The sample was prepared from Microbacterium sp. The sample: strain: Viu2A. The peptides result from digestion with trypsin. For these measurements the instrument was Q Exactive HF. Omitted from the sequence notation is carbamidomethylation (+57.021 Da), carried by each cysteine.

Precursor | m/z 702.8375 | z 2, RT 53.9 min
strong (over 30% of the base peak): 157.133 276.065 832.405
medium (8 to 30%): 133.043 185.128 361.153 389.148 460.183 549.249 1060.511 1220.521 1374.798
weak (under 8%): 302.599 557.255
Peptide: AICDIPSVSGEEK
ID confidence: fairly confident
Chemical formula: C58H97N15O23S
Precursor mass error: +0.1 ppm
Backbone bonds with an ion: 5 of 12
Observed mass: 1403.660 Da
Marked peaks:
m/z 133.043: Imm-C(cam)
m/z 157.133: a2+
m/z 185.128: b2+
m/z 276.065: internal CD
m/z 389.148: internal ICD
m/z 460.183: b4+
m/z 549.249: y5+
m/z 557.255: internal PSVSGE
m/z 832.405: y8+
m/z 1060.511: y10+